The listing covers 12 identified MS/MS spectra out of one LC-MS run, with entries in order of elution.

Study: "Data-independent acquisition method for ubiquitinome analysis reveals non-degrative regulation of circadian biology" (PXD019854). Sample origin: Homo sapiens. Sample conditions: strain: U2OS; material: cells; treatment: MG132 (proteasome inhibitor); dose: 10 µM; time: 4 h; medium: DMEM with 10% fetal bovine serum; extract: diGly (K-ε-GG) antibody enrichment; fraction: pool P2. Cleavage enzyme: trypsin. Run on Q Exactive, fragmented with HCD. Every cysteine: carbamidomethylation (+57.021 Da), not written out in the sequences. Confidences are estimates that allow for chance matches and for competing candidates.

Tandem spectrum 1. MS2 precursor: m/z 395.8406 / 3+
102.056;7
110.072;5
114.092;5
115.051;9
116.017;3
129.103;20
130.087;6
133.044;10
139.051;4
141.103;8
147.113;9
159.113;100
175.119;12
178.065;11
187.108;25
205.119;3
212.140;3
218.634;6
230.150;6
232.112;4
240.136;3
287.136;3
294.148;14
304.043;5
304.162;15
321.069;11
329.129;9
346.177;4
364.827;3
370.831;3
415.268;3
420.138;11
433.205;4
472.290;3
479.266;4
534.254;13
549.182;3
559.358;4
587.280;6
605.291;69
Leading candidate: CCVETK[GG]M[Oxidation]K
Estimated probability: 90%
Modifications: a diglycine remnant of ubiquitin on K6 and oxidation on M7
Precursor error: +1.0 ppm
Species: Homo sapiens
Measured neutral mass: 1184.500 Da
Residues whose order the peaks leave open: T5-K6
Ions assigned:
| m/z | ion |
|---|---|
| 102.056 | imm E |
| 129.103 | y1-H2O |
| 130.087 | y1-NH3 |
| 133.044 | a1 |
| 147.113 | y1 |
| 230.150 | y2-CH4SO |
| 294.148 | y2 |
| 321.069 | b2 |
| 420.138 | b3 |
| 472.290 | y3-CH4SO |
| 549.182 | b4 |

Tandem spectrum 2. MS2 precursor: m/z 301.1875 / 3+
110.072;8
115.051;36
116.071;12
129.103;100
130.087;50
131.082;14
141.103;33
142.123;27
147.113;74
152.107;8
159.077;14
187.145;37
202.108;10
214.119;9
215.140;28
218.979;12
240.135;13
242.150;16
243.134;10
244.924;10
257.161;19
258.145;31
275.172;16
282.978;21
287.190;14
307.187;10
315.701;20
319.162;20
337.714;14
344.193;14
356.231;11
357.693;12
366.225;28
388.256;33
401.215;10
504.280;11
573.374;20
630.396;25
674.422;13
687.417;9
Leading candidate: ITGK[GG]LQK
Estimated probability: 99%
Modifications: a diglycine remnant of ubiquitin on K4
Precursor error: +1.6 ppm
Species: Homo sapiens
Measured neutral mass: 900.541 Da
Residues whose order the peaks leave open: I1-T2
Ions assigned:
| m/z | ion |
|---|---|
| 129.103 | y1-H2O |
| 130.087 | y1-NH3 |
| 147.113 | y1 |
| 187.145 | a2 |
| 215.140 | b2 |
| 257.161 | y2-H2O |
| 258.145 | y2-NH3 |
| 275.172 | y2 |
| 307.187 | y4-NH3(2+) |
| 315.701 | y4(2+) |
| 388.256 | y3 |
| 401.215 | internal TGK[GG] |
| 630.396 | y4 |
| 687.417 | y5 |

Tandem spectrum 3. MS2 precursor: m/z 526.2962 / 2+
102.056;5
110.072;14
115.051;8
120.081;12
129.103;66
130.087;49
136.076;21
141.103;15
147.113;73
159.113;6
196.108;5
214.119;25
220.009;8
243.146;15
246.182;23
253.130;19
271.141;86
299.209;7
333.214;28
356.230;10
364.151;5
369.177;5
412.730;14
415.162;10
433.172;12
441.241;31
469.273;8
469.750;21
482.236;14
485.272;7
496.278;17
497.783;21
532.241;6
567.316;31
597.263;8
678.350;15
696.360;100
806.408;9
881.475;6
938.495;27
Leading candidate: LK[GG]EAYSVK
Estimated probability: 99%
Modifications: a diglycine remnant of ubiquitin on K2
Precursor error: +6.5 ppm
Species: Homo sapiens
Measured neutral mass: 1050.578 Da
Residues whose order the peaks leave open: none
Ions assigned:
| m/z | ion |
|---|---|
| 102.056 | imm E |
| 129.103 | y1-H2O |
| 130.087 | y1-NH3 |
| 136.076 | imm Y |
| 147.113 | y1 |
| 246.182 | y2 |
| 333.214 | y3 |
| 356.230 | b2 |
| 364.151 | internal EAY |
| 469.750 | y7(2+) |
| 485.272 | b3 |
| 496.278 | y4 |
| 567.316 | y5 |
| 678.350 | y6-H2O |
| 696.360 | y6 |
| 806.408 | b6 |
| 938.495 | y7 |

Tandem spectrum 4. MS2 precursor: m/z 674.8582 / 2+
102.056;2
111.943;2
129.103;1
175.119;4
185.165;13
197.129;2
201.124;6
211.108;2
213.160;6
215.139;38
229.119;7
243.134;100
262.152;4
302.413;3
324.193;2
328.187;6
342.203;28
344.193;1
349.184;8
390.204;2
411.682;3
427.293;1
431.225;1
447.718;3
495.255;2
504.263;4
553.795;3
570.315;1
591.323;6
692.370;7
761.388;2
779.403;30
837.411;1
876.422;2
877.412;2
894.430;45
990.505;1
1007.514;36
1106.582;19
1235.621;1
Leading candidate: LEVLDSTK[GG]SSR
Estimated probability: 99%
Modifications: a diglycine remnant of ubiquitin on K8
Precursor error: +1.8 ppm
Measured neutral mass: 1347.702 Da
Residues whose order the peaks leave open: none
Ions assigned:
| m/z | ion |
|---|---|
| 102.056 | imm E |
| 175.119 | y1 |
| 185.165 | internal VL-CO |
| 201.124 | internal EV-CO |
| 211.108 | internal EV-H2O |
| 213.160 | internal VL |
| 215.139 | a2 |
| 229.119 | internal EV |
| 243.134 | b2 |
| 262.152 | y2 |
| 324.193 | b3-H2O |
| 328.187 | internal VLD |
| 342.203 | b3 |
| 344.193 | internal TK[GG] |
| 349.184 | y3 |
| 390.204 | y6(2+) |
| 431.225 | internal STK[GG] |
| 447.718 | y7(2+) |
| 495.255 | y8-H2O(2+) |
| 504.263 | y8(2+) |
| 553.795 | y9(2+) |
| 570.315 | b5 |
| 591.323 | y4 |
| 692.370 | y5 |
| 761.388 | y6-H2O |
| 779.403 | y6 |
| 876.422 | y7-H2O |
| 894.430 | y7 |
| 1007.514 | y8 |
| 1106.582 | y9 |
| 1235.621 | y10 |

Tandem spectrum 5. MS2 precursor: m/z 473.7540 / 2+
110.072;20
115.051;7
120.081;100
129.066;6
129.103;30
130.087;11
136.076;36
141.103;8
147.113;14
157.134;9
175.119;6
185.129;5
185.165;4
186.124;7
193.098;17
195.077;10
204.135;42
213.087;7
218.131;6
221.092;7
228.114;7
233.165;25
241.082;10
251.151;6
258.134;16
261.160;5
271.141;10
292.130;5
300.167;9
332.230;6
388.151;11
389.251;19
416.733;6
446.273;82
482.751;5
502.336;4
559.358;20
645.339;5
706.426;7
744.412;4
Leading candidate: [Gln->pyro-Glu]-QEFIK[GG]GK
Estimated probability: 99%
Modifications: cyclisation to pyroglutamate on the N-terminus and a diglycine remnant of ubiquitin on K5
Precursor error: +1.5 ppm
Species: Homo sapiens
Measured neutral mass: 945.493 Da
Residues whose order the peaks leave open: Q1-E2
Ions assigned:
| m/z | ion |
|---|---|
| 120.081 | imm F |
| 129.103 | y1-H2O |
| 130.087 | y1-NH3 |
| 147.113 | y1 |
| 186.124 | y2-H2O |
| 204.135 | y2 |
| 213.087 | a2 |
| 233.165 | internal FI-CO |
| 241.082 | b2 |
| 261.160 | internal FI |
| 300.167 | internal K[GG]G |
| 388.151 | b3 |
| 446.273 | y3 |
| 559.358 | y4 |
| 706.426 | y5 |

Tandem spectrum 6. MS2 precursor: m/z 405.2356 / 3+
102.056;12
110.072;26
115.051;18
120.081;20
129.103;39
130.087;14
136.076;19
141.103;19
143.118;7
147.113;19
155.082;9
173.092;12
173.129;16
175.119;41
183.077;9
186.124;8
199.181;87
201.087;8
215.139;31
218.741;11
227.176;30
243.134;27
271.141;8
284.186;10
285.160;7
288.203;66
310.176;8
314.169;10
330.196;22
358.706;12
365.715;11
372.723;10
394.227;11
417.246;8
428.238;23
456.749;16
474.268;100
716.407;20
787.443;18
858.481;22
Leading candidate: ILEAAK[GG]GEIR
Estimated probability: 99%
Modifications: a diglycine remnant of ubiquitin on K6
Precursor error: +1.9 ppm
Species: Homo sapiens
Measured neutral mass: 1212.685 Da
Residues whose order the peaks leave open: none
Ions assigned:
| m/z | ion |
|---|---|
| 102.056 | imm E |
| 173.092 | internal EA-CO |
| 175.119 | y1 |
| 183.077 | internal EA-H2O |
| 199.181 | a2 |
| 201.087 | internal EA |
| 215.139 | internal LE-CO |
| 227.176 | b2 |
| 243.134 | internal LE |
| 288.203 | y2 |
| 314.169 | internal LEA |
| 358.706 | y5(2+) |
| 394.227 | y6(2+) |
| 417.246 | y3 |
| 474.268 | y4 |
| 716.407 | y5 |
| 787.443 | y6 |
| 858.481 | y7 |

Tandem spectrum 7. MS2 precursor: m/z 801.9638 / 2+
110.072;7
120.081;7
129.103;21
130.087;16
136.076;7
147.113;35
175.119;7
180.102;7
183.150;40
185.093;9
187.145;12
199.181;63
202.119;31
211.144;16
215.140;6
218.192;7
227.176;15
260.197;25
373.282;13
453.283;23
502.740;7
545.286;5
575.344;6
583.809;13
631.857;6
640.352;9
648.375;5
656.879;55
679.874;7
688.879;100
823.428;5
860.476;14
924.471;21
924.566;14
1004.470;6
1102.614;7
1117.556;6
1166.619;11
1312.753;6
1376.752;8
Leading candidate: LIPLK[GG]TM[Oxidation]TSDILK
Estimated probability: 99%
Modifications: a diglycine remnant of ubiquitin on K5 and oxidation on M7
Precursor error: +4.3 ppm
Species: Homo sapiens
Measured neutral mass: 1601.913 Da
Residues whose order the peaks leave open: M7-T8, S9-D10
Ions assigned:
| m/z | ion |
|---|---|
| 129.103 | y1-H2O |
| 130.087 | y1-NH3 |
| 147.113 | y1 |
| 183.150 | internal IP-CO |
| 199.181 | a2 |
| 211.144 | internal IP |
| 227.176 | b2 |
| 260.197 | y2 |
| 373.282 | y3 |
| 453.283 | internal PLK[GG] |
| 575.344 | y5 |
| 583.809 | y9(2+) |
| 640.352 | y10(2+) |
| 656.879 | y11-CH4SO(2+) |
| 679.874 | y11-H2O(2+) |
| 688.879 | y11(2+) |
| 823.428 | y7 |
| 860.476 | y8-CH4SO |
| 924.471 | y8 |
| 1102.614 | y9-CH4SO |
| 1166.619 | y9 |
| 1312.753 | y11-CH4SO |
| 1376.752 | y11 |

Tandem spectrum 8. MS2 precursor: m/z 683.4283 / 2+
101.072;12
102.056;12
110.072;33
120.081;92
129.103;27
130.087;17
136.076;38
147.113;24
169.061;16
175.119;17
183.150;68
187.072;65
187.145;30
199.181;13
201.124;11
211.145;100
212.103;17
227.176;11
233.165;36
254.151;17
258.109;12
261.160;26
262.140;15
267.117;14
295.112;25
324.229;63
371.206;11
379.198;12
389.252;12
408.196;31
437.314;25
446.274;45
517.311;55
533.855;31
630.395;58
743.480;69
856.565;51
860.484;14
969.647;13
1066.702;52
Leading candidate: EGIPLIILAGK[GG]K
Estimated probability: 99%
Modifications: a diglycine remnant of ubiquitin on K11
Precursor error: +2.1 ppm
Species: Homo sapiens
Measured neutral mass: 1364.842 Da
Residues whose order the peaks leave open: E1-G2
Ions assigned:
| m/z | ion |
|---|---|
| 102.056 | a1 |
| 129.103 | y1-H2O |
| 130.087 | y1-NH3 |
| 147.113 | y1 |
| 169.061 | b2-H2O |
| 183.150 | internal IP-CO |
| 187.072 | b2 |
| 199.181 | internal LI-CO |
| 211.145 | internal IP |
| 227.176 | internal LI |
| 324.229 | internal IPL |
| 371.206 | internal AGK[GG] |
| 379.198 | b4-H2O |
| 389.252 | y2 |
| 437.314 | internal IPLI |
| 446.274 | y3 |
| 517.311 | y4 |
| 533.855 | y9(2+) |
| 630.395 | y5 |
| 743.480 | y6 |
| 856.565 | y7 |
| 969.647 | y8 |
| 1066.702 | y9 |

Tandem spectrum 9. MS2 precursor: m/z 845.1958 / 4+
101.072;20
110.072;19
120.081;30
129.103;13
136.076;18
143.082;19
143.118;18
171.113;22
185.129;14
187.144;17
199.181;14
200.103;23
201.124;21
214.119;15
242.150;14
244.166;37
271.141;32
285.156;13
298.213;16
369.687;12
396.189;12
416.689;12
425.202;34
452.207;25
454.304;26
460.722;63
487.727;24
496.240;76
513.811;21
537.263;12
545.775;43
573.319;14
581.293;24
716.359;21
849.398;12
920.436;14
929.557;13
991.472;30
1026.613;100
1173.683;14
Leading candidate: AAQHQANQAAVAAQAAAAAATVM[Oxidation]AFPPGALHPLPK
Estimated probability: 90%
Modifications: oxidation on M23
Precursor error: +2.3 ppm
Species: Homo sapiens
Measured neutral mass: 3376.754 Da
Residues whose order the peaks leave open: H4-Q8, A13-A15, A16-A24, P27-H31, P32-L33, P34-K35
Ions assigned:
| m/z | ion |
|---|---|
| 101.072 | imm Q |
| 110.072 | imm H |
| 120.081 | imm F |
| 129.103 | y1-H2O |
| 143.082 | b2 |
| 143.118 | internal AV-CO |
| 171.113 | internal AV |
| 185.129 | internal AL |
| 200.103 | internal AQ |
| 201.124 | internal TV |
| 214.119 | internal AAA |
| 242.150 | internal AAV |
| 244.166 | y2 |
| 271.141 | b3 |
| 285.156 | internal AAAA |
| 416.689 | b8-NH3(2+) |
| 425.202 | b8(2+) |
| 452.207 | b9-NH3(2+) |
| 454.304 | y4 |
| 460.722 | b9(2+) |
| 487.727 | b10-NH3(2+) |
| 496.240 | b10(2+) |
| 513.811 | y10(2+) |
| 537.263 | b11-NH3(2+) |
| 545.775 | b11(2+) |
| 573.319 | internal PPGALH |
| 581.293 | b12(2+) |
| 716.359 | b15(2+) |
| 849.398 | b8 |
| 920.436 | b9 |
| 929.557 | y9 |
| 991.472 | b10 |
| 1026.613 | y10 |
| 1173.683 | y11 |

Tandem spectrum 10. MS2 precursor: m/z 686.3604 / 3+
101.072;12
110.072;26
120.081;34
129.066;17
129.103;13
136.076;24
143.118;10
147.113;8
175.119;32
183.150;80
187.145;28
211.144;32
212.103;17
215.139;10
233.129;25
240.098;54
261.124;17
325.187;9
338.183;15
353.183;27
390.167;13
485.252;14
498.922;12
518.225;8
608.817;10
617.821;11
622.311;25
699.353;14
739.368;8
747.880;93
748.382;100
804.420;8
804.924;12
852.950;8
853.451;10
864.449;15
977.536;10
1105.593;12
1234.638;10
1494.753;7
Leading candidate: [Gln->pyro-Glu]-QQLPLPYEQLK[GG]HFYR
Estimated probability: 99%
Modifications: cyclisation to pyroglutamate on the N-terminus and a diglycine remnant of ubiquitin on K11
Precursor error: +3.1 ppm
Species: Homo sapiens
Measured neutral mass: 2056.059 Da
Residues whose order the peaks leave open: Q1-Q2
Ions assigned:
| m/z | ion |
|---|---|
| 101.072 | imm Q |
| 110.072 | imm H |
| 120.081 | imm F |
| 136.076 | imm Y |
| 175.119 | y1 |
| 183.150 | internal LP-CO |
| 211.144 | internal LP |
| 212.103 | a2 |
| 233.129 | internal PY-CO |
| 240.098 | b2 |
| 261.124 | internal PY |
| 325.187 | a3 |
| 338.183 | y2 |
| 353.183 | b3 |
| 390.167 | internal PYE |
| 485.252 | y3 |
| 518.225 | internal PYEQ |
| 608.817 | y8-H2O(2+) |
| 617.821 | y8(2+) |
| 622.311 | y4 |
| 699.353 | y9(2+) |
| 739.368 | y10-NH3(2+) |
| 747.880 | y10(2+) |
| 748.382 | y10(2+) 13C |
| 804.420 | y11(2+) |
| 804.924 | y11(2+) 13C |
| 852.950 | y12(2+) |
| 853.451 | y12(2+) 13C |
| 864.449 | y5 |
| 977.536 | y6 |
| 1105.593 | y7 |
| 1234.638 | y8 |
| 1494.753 | y10 |

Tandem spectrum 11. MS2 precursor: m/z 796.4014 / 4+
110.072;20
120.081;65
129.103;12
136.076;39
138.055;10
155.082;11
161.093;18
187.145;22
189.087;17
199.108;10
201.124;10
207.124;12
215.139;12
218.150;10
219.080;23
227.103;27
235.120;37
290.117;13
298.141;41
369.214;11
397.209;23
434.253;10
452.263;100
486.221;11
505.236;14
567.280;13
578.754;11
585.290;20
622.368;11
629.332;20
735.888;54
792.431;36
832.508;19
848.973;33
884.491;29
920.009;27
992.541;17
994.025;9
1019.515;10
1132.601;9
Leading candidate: TSPEAVSGYSFAM[Oxidation]AALLGGVHQCPLGIPHAK
Estimated probability: 90%
Modifications: oxidation on M13
Precursor error: +2.4 ppm
Species: Homo sapiens
Measured neutral mass: 3181.576 Da
Residues whose order the peaks leave open: T1-S2, P3-A5, S7-M13, G18-V20, H21-Q22, P24-L25, G26-I27, P28-H29, A30-K31
Ions assigned:
| m/z | ion |
|---|---|
| 110.072 | imm H |
| 120.081 | imm F |
| 129.103 | y1-H2O |
| 136.076 | imm Y |
| 161.093 | a2 |
| 189.087 | b2 |
| 199.108 | internal PE-CO |
| 201.124 | y2-NH3 |
| 207.124 | internal PH-CO |
| 218.150 | y2 |
| 219.080 | internal AM[Oxidation] |
| 227.103 | internal PE |
| 235.120 | internal PH |
| 290.117 | internal AM[Oxidation]A |
| 298.141 | internal PEA |
| 397.209 | internal PEAV |
| 434.253 | y4-H2O |
| 452.263 | y4 |
| 486.221 | b5 |
| 567.280 | b6-H2O |
| 585.290 | b6 |
| 622.368 | y6 |
| 629.332 | y11(2+) |
| 735.888 | y14(2+) |
| 792.431 | y15(2+) |
| 832.508 | y8 |
| 848.973 | y16(2+) |
| 884.491 | y17(2+) |
| 920.009 | y18(2+) |
| 992.541 | y9 |

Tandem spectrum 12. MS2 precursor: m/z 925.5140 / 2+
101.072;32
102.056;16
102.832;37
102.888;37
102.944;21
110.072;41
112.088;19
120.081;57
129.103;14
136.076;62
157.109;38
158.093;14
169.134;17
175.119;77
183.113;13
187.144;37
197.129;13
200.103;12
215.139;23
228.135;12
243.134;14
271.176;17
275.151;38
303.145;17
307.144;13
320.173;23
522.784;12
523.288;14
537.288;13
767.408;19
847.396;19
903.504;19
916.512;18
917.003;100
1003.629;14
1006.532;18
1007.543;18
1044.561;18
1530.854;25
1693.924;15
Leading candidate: RYPTAEEILVLGGYLR
Estimated probability: 90%
Modifications: none
Precursor error: +2.0 ppm
Species: Homo sapiens
Measured neutral mass: 1849.013 Da
Residues whose order the peaks leave open: P3-E7, V10-L15
Ions assigned:
| m/z | ion |
|---|---|
| 102.056 | imm E |
| 112.088 | imm R-NH3 |
| 136.076 | imm Y |
| 157.109 | y1-H2O |
| 158.093 | y1-NH3 |
| 175.119 | y1 |
| 228.135 | internal LGG |
| 271.176 | y2-NH3 |
| 303.145 | b2-NH3 |
| 320.173 | b2 |
| 537.288 | b9(2+) |
| 847.396 | b7 |
| 916.512 | p-H2O(2+) |
| 917.003 | p-NH3(2+) |
| 1003.629 | y9 |
| 1530.854 | y14 |
| 1693.924 | y15 |